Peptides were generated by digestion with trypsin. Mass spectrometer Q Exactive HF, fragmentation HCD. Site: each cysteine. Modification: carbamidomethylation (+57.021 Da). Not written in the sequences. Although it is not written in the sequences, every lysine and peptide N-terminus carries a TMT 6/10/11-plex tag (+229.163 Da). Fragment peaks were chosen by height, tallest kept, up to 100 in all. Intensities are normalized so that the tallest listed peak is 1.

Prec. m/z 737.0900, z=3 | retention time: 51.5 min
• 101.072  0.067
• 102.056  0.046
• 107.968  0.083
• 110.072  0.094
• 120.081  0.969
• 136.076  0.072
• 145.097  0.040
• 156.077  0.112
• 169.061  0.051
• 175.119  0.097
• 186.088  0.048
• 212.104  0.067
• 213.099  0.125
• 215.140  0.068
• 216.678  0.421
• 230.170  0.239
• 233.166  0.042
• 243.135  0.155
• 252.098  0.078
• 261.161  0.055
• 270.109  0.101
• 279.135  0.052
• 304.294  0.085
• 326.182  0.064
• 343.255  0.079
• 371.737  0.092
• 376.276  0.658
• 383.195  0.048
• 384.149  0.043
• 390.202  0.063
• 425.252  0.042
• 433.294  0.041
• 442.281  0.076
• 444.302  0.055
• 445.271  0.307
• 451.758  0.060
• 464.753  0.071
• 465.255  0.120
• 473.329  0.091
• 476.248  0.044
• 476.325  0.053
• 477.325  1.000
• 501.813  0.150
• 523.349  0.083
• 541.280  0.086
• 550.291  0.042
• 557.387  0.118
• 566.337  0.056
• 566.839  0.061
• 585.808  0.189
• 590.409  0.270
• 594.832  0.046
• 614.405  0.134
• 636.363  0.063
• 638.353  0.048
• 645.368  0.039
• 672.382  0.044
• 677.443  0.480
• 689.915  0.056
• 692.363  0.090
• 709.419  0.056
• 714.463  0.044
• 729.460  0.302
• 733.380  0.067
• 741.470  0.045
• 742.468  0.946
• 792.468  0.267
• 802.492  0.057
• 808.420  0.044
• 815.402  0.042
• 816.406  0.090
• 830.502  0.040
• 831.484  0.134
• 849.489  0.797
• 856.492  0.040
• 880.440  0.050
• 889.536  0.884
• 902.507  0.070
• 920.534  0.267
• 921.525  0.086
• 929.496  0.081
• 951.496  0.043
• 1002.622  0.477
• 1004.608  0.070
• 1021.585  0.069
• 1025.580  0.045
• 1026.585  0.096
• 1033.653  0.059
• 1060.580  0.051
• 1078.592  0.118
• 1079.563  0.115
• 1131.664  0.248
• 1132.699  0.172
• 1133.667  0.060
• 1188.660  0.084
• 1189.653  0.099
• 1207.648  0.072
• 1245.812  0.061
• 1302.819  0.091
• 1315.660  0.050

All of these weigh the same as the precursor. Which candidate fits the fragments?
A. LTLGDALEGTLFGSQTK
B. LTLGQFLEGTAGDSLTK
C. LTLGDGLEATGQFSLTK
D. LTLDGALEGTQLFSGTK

Choice B, LTLGQFLEGTAGDSLTK. The b and y ions that match come to 6 for A, 19 for B, 8 for C and 5 for D.

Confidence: near certain, 99%
Identified fragments:
101.072  immonium Q
102.056  immonium E
120.081  immonium F
186.088  internal GQ
215.140  internal TL
230.170  cleaved tag
233.166  internal FL-CO
243.135  internal LE
261.161  internal FL
343.255  b1
376.276  y1
390.202  internal FLE
425.252  y6^2
444.302  b2
451.758  y7-H2O^2
477.325  y2
557.387  b3
590.409  y3
614.405  b4
677.443  y4
742.468  b5
792.468  y5
831.484  y6-H2O
849.489  y6
889.536  b6
902.507  y7-H2O
920.534  y7
1002.622  b7
1021.585  y8
1060.580  y9-H2O
1078.592  y9
1131.664  b8
1207.648  y10